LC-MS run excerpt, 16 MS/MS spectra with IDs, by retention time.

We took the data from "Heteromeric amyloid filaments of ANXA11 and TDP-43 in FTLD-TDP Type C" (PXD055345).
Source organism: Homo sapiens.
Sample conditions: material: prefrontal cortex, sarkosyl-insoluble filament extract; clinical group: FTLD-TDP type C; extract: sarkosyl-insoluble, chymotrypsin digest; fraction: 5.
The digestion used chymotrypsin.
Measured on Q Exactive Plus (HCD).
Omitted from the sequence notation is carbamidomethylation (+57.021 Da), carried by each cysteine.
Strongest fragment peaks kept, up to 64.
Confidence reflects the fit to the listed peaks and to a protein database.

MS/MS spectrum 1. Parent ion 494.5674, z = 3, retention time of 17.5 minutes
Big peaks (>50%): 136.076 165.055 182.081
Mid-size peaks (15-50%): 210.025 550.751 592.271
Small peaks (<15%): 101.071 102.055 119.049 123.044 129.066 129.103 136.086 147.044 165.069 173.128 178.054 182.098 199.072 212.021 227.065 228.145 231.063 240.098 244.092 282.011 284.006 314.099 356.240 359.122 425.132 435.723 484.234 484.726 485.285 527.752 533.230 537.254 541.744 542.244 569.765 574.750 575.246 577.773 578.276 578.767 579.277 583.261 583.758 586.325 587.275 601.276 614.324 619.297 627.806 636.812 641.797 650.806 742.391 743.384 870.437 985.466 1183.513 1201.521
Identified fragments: 182.081 = y1 +Y | 228.145 = b2 +RA | 356.240 = b3 +K | 485.285 = b4 +E | 614.324 = b5 +E | 742.391 = b6 +Q | 870.437 = b7 +Q | 435.723 = b7++ | 985.466 = b8 +D | 550.751 = b9++ +D | 601.276 = b10++ +T | 650.806 = b11++ +V | 484.234 = b8-H2O++ | 484.726 = b8-NH3++ | 541.744 = b9-H2O++ | 542.244 = b9-NH3++ | 592.271 = b10-H2O++ | 641.797 = b11-H2O++ | 231.063 = internal DD | 244.092 = internal QD | 359.122 = internal QDD | 101.071 = Q immonium | 102.055 = E immonium | 136.076 = Y immonium
Ranking:
1. RAKEEQQDDTVY (0.99)
Mods: none
Molecular formula: C61H96N18O25
Error: +0.7 ppm
Bonds covered: 10 of 11
Residues the ladder does not order: R1-A2

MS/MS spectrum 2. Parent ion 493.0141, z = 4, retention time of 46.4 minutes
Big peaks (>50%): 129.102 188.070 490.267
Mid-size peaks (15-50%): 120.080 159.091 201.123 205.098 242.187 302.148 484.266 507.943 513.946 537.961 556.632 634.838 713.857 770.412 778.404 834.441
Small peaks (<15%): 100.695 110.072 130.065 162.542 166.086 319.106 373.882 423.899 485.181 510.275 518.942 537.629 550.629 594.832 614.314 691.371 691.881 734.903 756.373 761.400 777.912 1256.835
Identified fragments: 205.098 = y1 +W | 302.148 = y2 +P | 242.187 = b2 +IK | 634.838 = b11++ | 691.371 = b12++ +I | 734.903 = b13++ +S | 490.267 = b13+++ | 770.412 = b14++ +A | 513.946 = b14+++ | 537.629 = b15+++ +A | 834.441 = b16++ +G | 556.632 = b16+++ | 761.400 = b14-H2O++ | 201.123 = internal IS | 110.072 = H immonium | 159.091 = W immonium
Ranking:
1. IKVKGKCTTDHISAAGPW (0.90)
Mods: only the fixed ones
Molecular formula: C87H141N25O25S
Error: +1.1 ppm
Bonds covered: 8 of 17
Residues the ladder does not order: I1-K2, V3-H11

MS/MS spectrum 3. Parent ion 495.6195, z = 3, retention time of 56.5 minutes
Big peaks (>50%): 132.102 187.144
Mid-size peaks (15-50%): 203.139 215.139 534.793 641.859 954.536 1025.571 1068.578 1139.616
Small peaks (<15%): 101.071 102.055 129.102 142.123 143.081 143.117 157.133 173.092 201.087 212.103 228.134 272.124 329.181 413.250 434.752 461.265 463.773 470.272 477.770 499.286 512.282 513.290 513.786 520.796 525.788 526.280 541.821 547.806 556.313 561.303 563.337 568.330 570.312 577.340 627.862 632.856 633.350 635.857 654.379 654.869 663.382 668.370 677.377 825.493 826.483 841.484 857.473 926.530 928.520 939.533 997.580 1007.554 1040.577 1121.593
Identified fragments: 132.102 = y1 +L | 203.139 = y2 +A | 635.857 = y12++ | 215.139 = b2 +TI | 329.181 = b3 +N | 541.821 = b10++ | 577.340 = b11++ +A | 641.859 = b12++ +E | 677.377 = b13++ +A | 826.483 = y8-H2O | 568.330 = b11-H2O++ | 632.856 = b12-H2O++ | 633.350 = b12-NH3++ | 668.370 = b13-H2O++ | 187.144 = a2 | 143.081 = internal AA | 173.092 = internal TA | 201.087 = internal AE | 212.103 = internal NP | 228.134 = internal IN | 272.124 = internal AAE | 102.055 = E immonium
Ranking:
1. TINPSKRITAAEAL (0.90)
Mods: none
Molecular formula: C64H113N19O21
Error: +0.6 ppm
Bonds covered: 6 of 13
Residues the ladder does not order: T1-I2, P4-A10

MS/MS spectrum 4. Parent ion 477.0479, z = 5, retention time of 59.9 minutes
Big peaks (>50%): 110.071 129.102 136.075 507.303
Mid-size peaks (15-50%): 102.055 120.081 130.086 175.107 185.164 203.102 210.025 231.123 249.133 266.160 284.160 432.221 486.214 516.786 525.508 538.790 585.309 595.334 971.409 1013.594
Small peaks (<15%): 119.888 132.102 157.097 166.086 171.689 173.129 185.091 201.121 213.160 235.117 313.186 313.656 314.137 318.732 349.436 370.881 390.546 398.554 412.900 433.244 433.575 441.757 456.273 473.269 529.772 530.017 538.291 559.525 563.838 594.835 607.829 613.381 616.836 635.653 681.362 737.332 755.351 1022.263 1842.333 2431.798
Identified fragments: 132.102 = y1 +L | 432.221 = y3 +HY | 313.656 = y5++ +GH | 755.351 = y6 +E | 971.409 = y8 +SE | 486.214 = y8++ | 635.653 = y16+++ | 266.160 = b2 +KH | 433.244 = b11+++ | 737.332 = y6-H2O | 249.133 = b2-NH3 | 102.055 = E immonium | 110.071 = H immonium | 136.075 = Y immonium | 433.575 = b11+++ 13C
Ranking:
1. KHPNIVRLHDSISEEGHHYL (0.90)
Mods: none
Molecular formula: C105H161N33O31
Error: -0.2 ppm
Bonds covered: 8 of 19
Residues the ladder does not order: K1-H2, P3-N4, I5-S11, S13-E14, G16-H17, H18-Y19

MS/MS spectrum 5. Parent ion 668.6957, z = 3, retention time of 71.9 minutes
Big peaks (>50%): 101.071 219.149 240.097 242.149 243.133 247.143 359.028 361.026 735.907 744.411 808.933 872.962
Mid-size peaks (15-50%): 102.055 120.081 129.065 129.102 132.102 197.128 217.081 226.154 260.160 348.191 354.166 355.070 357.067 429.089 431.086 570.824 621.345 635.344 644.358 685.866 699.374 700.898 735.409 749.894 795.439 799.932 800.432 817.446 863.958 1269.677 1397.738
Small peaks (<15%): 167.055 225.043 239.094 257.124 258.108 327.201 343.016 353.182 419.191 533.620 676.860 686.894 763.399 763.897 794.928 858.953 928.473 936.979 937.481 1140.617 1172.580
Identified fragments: 132.102 = y1 +L | 260.160 = y2 +Q | 247.143 = b2 +FV | 348.191 = b3 +T | 644.358 = b12++ | 700.898 = b13++ +L | 744.411 = b14++ +S | 808.933 = b15++ +E | 872.962 = b16++ +Q | 242.149 = y2-H2O | 243.133 = y2-NH3 | 570.824 = b11-H2O++ | 635.344 = b12-H2O++ | 735.409 = b14-H2O++ | 799.932 = b15-H2O++ | 863.958 = b16-H2O++ | 219.149 = a2 | 129.065 = internal GA | 217.081 = internal SE | 226.154 = internal PK | 240.097 = internal EQ-H2O | 257.124 = internal QQ | 258.108 = internal EQ | 327.201 = internal TPK | 101.071 = Q immonium | 102.055 = E immonium | 120.081 = F immonium | 735.907 = b14-H2O++ 13C | 800.432 = b15-H2O++ 13C
Ranking:
1. FVTPKTTGARVELSEQQL (0.90)
Mods: none
Molecular formula: C88H146N24O29
Error: -1.7 ppm
Bonds covered: 8 of 17
Residues the ladder does not order: F1-V2, P4-E12

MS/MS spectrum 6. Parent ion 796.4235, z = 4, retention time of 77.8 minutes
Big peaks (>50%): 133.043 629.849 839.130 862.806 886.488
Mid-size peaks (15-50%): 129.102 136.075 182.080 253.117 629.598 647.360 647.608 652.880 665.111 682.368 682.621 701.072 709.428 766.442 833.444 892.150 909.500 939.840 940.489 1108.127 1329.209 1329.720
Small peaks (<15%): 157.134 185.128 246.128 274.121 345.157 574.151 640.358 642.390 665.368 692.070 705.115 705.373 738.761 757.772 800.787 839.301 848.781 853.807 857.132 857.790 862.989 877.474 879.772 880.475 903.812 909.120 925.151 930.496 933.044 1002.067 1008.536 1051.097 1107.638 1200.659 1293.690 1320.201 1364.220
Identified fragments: 182.080 = y1 +Y | 253.117 = y2 +A | 185.128 = b2 +LA | 642.390 = b6 | 652.880 = b12++ | 709.428 = b13++ +L | 766.442 = b14++ +N | 933.044 = b17++ +PHV | 1051.097 = b19++ +HV | 701.072 = b19+++ | 1107.638 = b20++ +I | 738.761 = b20+++ | 757.772 = b21+++ +G | 1200.659 = b22++ +E | 800.787 = b22+++ | 839.130 = b23+++ +D | 1293.690 = b24++ +A | 862.806 = b24+++ | 1329.209 = b25++ +A | 886.488 = b25+++ | 939.840 = b26+++ +C | 1320.201 = b25-H2O++ | 157.134 = a2 | 246.128 = internal CI-CO | 274.121 = internal CI | 345.157 = internal ACI | 133.043 = C(cam) immonium | 136.075 = Y immonium | 1329.720 = b25++ 13C
Ranking:
1. LAKNSKPIHTTILNPHVHVIGEDAACIAY (0.99)
Mods: only the fixed ones
Molecular formula: C142H228N40O41S
Error: -1.8 ppm
Bonds covered: 16 of 28
Residues the ladder does not order: L1-A2, K3-K6, P7-I12, P15-V17, H18-V19

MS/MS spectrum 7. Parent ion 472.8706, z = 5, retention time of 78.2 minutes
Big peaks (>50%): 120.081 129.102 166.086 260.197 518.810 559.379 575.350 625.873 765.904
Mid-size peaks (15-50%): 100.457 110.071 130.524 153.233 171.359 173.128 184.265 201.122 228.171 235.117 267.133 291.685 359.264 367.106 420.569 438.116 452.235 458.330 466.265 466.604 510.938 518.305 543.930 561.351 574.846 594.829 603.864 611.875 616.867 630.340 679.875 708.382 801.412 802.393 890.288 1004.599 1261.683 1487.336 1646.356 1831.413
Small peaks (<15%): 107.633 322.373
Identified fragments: 260.197 = y2 +KL | 359.264 = y3 +V | 458.330 = y4 +V | 559.379 = y5 +T | 594.829 = b11++ | 630.340 = b12++ +A | 420.569 = b12+++ | 679.875 = b13++ +V | 708.382 = b14++ +G | 765.904 = b15++ +D | 510.938 = b15+++ | 801.412 = b16++ +A | 110.071 = H immonium
Ranking:
1. KGRVSVPTHPEAVGDASLTVVKL (0.90)
Mods: none
Molecular formula: C104H178N30O32
Error: -2.4 ppm
Bonds covered: 10 of 22
Residues the ladder does not order: K1-E11, S17-L18, K22-L23

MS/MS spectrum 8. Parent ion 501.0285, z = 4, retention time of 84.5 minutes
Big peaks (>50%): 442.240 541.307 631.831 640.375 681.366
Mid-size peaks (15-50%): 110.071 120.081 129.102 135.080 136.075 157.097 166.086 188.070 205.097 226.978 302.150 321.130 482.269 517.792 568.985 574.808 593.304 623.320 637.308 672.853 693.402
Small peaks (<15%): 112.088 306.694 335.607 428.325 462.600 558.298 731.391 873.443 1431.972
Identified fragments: 166.086 = y1 +F | 482.269 = y8++ | 517.792 = y9++ +A | 574.808 = y10++ +N | 631.831 = y11++ +N | 681.366 = y12++ +V | 442.240 = b4 | 541.307 = b5 +V | 640.375 = b6 +V | 623.320 = y11-NH3++ | 672.853 = y12-NH3++ | 112.088 = R-NH3 immonium | 120.081 = F immonium
Ranking:
1. GRIDVVVNNAGILRDRSF (0.90)
Mods: none
Molecular formula: C86H145N29O26
Error: -3.3 ppm
Bonds covered: 8 of 17
Residues the ladder does not order: G1-D4, G11-S17

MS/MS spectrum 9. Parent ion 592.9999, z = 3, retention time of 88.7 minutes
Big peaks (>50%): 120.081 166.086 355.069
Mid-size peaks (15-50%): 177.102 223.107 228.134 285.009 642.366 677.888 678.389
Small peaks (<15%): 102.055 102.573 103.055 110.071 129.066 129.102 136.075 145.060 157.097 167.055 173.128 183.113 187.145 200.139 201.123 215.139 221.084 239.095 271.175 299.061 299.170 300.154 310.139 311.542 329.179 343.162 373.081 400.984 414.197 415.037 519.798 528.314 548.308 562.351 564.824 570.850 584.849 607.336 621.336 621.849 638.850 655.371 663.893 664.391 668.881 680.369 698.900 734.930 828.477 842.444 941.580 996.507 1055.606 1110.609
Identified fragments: 166.086 = y1 +F | 223.107 = y2 +G | 310.139 = y3 +S | 157.097 = b2 +VG | 228.134 = b3 +A | 299.170 = b4 +A | 528.314 = b6 +KT | 941.580 = b10 | 1055.606 = b11 +N | 584.849 = b12++ +I | 642.366 = b13++ +D | 677.888 = b14++ +A | 519.798 = b11-NH3++ | 668.881 = b14-H2O++ | 129.102 = a2 | 200.139 = a3 | 271.175 = a4 | 129.066 = internal GA | 145.060 = internal SG | 173.128 = internal IS-CO | 183.113 = internal IS-H2O | 187.145 = internal TI-CO | 201.123 = internal IS | 215.139 = internal TI | 300.154 = internal IDA | 329.179 = internal TIN | 343.162 = internal NID | 414.197 = internal NIDA | 120.081 = F immonium | 678.389 = b14++ 13C
Ranking:
1. VGAAKTKATINIDAISGF (0.99)
Mods: none
Molecular formula: C79H133N21O25
Error: -0.2 ppm
Bonds covered: 12 of 17
Residues the ladder does not order: V1-G2, K5-T6, K7-I10

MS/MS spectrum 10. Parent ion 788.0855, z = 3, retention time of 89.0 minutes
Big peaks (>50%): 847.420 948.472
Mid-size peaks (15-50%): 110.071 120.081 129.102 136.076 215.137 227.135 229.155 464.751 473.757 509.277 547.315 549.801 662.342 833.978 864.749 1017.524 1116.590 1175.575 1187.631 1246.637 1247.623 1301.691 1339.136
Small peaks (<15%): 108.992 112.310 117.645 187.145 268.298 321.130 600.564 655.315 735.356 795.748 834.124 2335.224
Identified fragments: 547.315 = y5 | 662.342 = y6 +D | 847.420 = y8 +NA | 948.472 = y9 +T | 1246.637 = y12 +ANI | 473.757 = b8++ | 509.277 = b9++ +A | 1187.631 = b11 +VA | 1301.691 = b12 +N | 464.751 = b8-H2O++ | 549.801 = b10-H2O++ | 187.145 = internal TL-CO | 215.137 = internal TL | 136.076 = Y immonium
Ranking:
1. YRVQNATLAVANITNADSATRL (0.90)
Mods: none
Molecular formula: C100H168N32O34
Error: -2.3 ppm
Bonds covered: 9 of 21
Residues the ladder does not order: Y1-L8, N15-A16, S18-L22

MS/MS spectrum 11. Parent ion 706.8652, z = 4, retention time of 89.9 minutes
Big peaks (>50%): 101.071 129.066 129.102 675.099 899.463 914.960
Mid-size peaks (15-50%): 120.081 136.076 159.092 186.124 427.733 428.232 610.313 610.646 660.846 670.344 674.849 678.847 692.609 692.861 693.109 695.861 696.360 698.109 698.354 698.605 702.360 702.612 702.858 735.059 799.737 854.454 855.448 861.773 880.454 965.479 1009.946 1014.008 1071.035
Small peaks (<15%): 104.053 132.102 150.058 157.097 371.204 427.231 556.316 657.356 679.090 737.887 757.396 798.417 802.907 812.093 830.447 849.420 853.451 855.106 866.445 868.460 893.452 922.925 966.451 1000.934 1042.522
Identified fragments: 132.102 = y1 +L | 702.360 = y11++ | 737.887 = y12++ +A | 866.445 = y14++ +QE | 914.960 = y15++ +P | 610.313 = y15+++ | 965.479 = y16++ +T | 1014.008 = y17++ +P | 1042.522 = y18++ +G | 1071.035 = y19++ +G | 799.737 = y22+++ +AGK | 880.454 = y25+++ +GGK | 899.463 = y26+++ +G | 674.849 = y26++++ | 692.609 = y27++++ +A | 129.066 = b2 +GA | 428.232 = b6 | 371.204 = b10++ | 798.417 = b11 +G | 735.059 = b23+++ | 702.858 = b17-NH3++ | 101.071 = a2 | 702.612 = precursor-NH3++++ | 186.124 = internal GK | 104.053 = M immonium | 610.646 = y15+++ 13C | 675.099 = y26++++ 13C | 692.861 = y27++++ 13C | 693.109 = y27++++ 13C2
Ranking:
1. GAGGGKAGKGGPTPQEAIQRLRDTEEML (0.90)
Mods: none
Molecular formula: C117H198N38O41S
Error: +0.7 ppm
Bonds covered: 14 of 27
Residues the ladder does not order: G4-K6, A7-K9, Q15-E16, I18-D23, T24-M27

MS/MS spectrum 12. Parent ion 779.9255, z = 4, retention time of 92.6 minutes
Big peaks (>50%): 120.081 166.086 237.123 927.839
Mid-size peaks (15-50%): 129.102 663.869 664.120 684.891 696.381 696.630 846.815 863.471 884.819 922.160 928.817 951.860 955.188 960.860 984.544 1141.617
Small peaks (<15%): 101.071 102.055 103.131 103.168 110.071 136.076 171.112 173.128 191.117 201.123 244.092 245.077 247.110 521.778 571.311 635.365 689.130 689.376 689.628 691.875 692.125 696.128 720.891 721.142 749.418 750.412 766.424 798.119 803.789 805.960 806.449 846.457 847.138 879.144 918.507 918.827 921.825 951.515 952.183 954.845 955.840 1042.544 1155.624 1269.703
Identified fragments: 166.086 = y1 +F | 237.123 = y2 +A | 696.381 = y12++ | 1042.544 = b9 | 521.778 = b9++ | 1141.617 = b10 +V | 571.311 = b10++ | 1269.703 = b11 +K | 635.365 = b11++ | 684.891 = b12++ +V | 749.418 = b13++ +E | 805.960 = b14++ +L | 863.471 = b15++ +D | 803.789 = b21+++ | 884.819 = b23+++ +QD | 927.839 = b24+++ +E | 960.860 = b25+++ +V | 984.544 = b26+++ +A | 918.507 = b16-H2O++ | 171.112 = internal VA | 173.128 = internal SL-CO | 201.123 = internal SL | 244.092 = internal QD | 245.077 = internal DE | 101.071 = Q immonium | 102.055 = E immonium | 120.081 = F immonium
Ranking:
1. RKDIEEASLVKVELDKKVQSLQDEVAF (0.90)
Mods: none
Molecular formula: C137H230N36O46
Error: -1.2 ppm
Bonds covered: 12 of 26
Residues the ladder does not order: R1-L9, K16-L21, Q22-D23

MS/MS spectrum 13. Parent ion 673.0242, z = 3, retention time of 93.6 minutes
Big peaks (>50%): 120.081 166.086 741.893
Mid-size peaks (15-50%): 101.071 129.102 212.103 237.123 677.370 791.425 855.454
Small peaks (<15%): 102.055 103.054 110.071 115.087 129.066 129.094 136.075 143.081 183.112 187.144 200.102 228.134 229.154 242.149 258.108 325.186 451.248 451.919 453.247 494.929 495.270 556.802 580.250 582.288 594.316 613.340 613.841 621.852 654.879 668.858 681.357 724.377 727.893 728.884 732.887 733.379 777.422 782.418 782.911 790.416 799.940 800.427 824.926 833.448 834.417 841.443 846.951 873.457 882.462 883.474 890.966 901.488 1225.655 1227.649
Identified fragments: 166.086 = y1 +F | 237.123 = y2 +A | 901.488 = b8 | 451.248 = b8++ | 556.802 = b10++ +PN | 613.340 = b11++ +I | 677.370 = b12++ +Q | 741.893 = b13++ +E | 791.425 = b14++ +V | 855.454 = b15++ +Q | 890.966 = b16++ +A | 883.474 = b8-H2O | 668.858 = b12-NH3++ | 732.887 = b13-H2O++ | 733.379 = b13-NH3++ | 782.418 = b14-H2O++ | 782.911 = b14-NH3++ | 846.951 = b15-NH3++ | 882.462 = b16-NH3++ | 115.087 = internal AA-CO | 143.081 = internal AA | 200.102 = internal QA | 212.103 = internal PN | 228.134 = internal NI | 242.149 = internal IQ | 258.108 = internal QE | 325.186 = internal LPN | 453.247 = internal PNIQ | 582.288 = internal PNIQE | 681.357 = internal PNIQEV | 101.071 = Q immonium | 102.055 = E immonium | 120.081 = F immonium | 613.841 = b11++ 13C
Ranking:
1. KSDLDKTLPNIQEVQAAF (0.99)
Mods: none
Molecular formula: C89H145N23O30
Error: -1.0 ppm
Bonds covered: 9 of 17
Residues the ladder does not order: K1-L8, P9-N10

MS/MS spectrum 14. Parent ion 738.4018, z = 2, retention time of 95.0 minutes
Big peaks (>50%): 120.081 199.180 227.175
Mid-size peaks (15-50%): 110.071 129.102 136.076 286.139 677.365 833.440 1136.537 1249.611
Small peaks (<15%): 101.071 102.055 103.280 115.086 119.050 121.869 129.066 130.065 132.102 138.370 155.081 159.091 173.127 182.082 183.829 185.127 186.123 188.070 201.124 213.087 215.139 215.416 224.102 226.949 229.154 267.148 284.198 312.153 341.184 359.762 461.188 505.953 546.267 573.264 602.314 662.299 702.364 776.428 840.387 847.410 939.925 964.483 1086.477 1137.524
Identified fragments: 132.102 = y1 +L | 677.365 = y6 | 776.428 = y7 +V | 833.440 = y8 +G | 964.483 = y9 +M | 1136.537 = y11 +GD | 1249.611 = y12 +I | 227.175 = b2 +II | 199.180 = a2 | 186.123 = internal GK | 286.139 = internal IGD
Ranking:
1. IIIGDMGVGKSCLL (0.99)
Mods: only the fixed ones
Molecular formula: C64H114N16O19S2
Error: +0.2 ppm
Bonds covered: 7 of 13
Residues the ladder does not order: G4-D5, G9-L13

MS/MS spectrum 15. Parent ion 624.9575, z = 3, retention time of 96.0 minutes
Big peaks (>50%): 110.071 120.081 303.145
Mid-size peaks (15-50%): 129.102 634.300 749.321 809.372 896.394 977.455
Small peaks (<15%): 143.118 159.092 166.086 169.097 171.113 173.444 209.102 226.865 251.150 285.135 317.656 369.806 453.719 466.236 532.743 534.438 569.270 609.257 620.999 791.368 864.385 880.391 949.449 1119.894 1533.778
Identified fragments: 166.086 = y1 +F | 303.145 = y2 +H | 634.300 = y5 +MSI | 317.656 = y5++ | 749.321 = y6 +D | 896.394 = y7 +F | 532.743 = y9++ +PA | 880.391 = y16++ | 171.113 = b2 +LG | 809.372 = b8 | 453.719 = b9++ +P | 977.455 = b10 +A | 285.135 = y2-H2O | 791.368 = b8-H2O | 143.118 = a2 | 169.097 = internal PA | 209.102 = internal AH | 251.150 = internal IH | 110.071 = H immonium | 120.081 = F immonium
Ranking:
1. LGVEAHDSPAFDMSIHF (0.99)
Mods: none
Molecular formula: C84H121N21O26S
Error: -0.3 ppm
Bonds covered: 9 of 16
Residues the ladder does not order: V3-S8, M13-I15

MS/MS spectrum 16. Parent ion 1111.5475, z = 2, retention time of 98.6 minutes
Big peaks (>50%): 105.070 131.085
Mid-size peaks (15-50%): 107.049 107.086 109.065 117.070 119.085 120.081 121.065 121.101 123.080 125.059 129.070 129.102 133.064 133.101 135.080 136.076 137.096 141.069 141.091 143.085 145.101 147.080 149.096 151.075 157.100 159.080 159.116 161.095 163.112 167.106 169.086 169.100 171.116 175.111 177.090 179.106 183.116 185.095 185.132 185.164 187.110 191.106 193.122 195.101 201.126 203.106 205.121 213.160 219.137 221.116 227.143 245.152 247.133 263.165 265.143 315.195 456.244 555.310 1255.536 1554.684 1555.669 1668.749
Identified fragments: 1255.536 = y10 | 1554.684 = y13 +GEI | 213.160 = b2 +LV | 456.244 = b4 +EN | 555.310 = b5 +V | 185.164 = a2 | 136.076 = Y immonium
Ranking:
1. LVENVIGEIWSELEEGDKY (0.90)
Mods: none
Molecular formula: C100H152N22O35
Error: +0.6 ppm
Bonds covered: 5 of 18
Residues the ladder does not order: L1-V2, E3-N4, G7-I9, W10-Y19